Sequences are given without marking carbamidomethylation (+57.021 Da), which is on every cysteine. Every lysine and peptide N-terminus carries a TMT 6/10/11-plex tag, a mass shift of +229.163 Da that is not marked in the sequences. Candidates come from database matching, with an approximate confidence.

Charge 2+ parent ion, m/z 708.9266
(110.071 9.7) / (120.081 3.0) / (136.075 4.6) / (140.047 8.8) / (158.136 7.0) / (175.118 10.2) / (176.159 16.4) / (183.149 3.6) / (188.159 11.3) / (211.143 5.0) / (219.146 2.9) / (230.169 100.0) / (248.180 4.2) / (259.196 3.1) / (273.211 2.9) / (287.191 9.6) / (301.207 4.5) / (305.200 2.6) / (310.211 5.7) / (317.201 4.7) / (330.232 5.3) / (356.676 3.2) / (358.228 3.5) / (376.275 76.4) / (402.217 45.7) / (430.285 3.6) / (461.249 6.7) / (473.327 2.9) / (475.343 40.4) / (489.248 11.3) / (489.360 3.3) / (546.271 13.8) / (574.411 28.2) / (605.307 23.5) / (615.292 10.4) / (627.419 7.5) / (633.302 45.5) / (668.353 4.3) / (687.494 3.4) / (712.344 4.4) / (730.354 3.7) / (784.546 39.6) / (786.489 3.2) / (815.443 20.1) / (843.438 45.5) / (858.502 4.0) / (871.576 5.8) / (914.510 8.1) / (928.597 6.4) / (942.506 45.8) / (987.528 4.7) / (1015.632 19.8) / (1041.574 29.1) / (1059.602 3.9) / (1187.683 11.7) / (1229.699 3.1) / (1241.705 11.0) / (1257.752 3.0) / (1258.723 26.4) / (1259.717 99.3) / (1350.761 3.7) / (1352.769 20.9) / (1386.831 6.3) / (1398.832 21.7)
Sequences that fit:
1. GDSGSPIVVK (confidence 99%)
Modified residues: only the fixed ones
Elemental formula: C57[13C]8H111N13[15N]2O19
Calculated monoisotopic mass: 1415.8390 Da
Error: -0.2 ppm
Bond coverage: 9 of 9
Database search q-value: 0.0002
Peak labels: 376.275 (y(1)); 475.343 (y(2)); 574.411 (y(3)); 687.494 (y(4)); 784.546 (y(5)); 871.576 (y(6)); 928.597 (y(7)); 1015.632 (y(8)); 287.191 (b(1)); 402.217 (b(2)); 489.248 (b(3)); 546.271 (b(4)); 633.302 (b(5)); 730.354 (b(6)); 843.438 (b(7)); 942.506 (b(8)); 1041.574 (b(9)); 615.292 (b(5)-18); 712.344 (b(6)-18); 259.196 (a(1)); 461.249 (a(3)); 605.307 (a(5)); 815.443 (a(7)); 914.510 (a(8)); 183.149 (internal-PI-28); 211.143 (internal-PI); 310.211 (internal-PIV); 230.169 (tag ion)

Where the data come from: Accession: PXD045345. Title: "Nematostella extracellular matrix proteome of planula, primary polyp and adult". Sampled organism(s): Nematostella vectensis. The sample: material: decellularized mesoglea (extracellular matrix). Enzymatic digestion was performed using trypsin. Instrument = Q Exactive.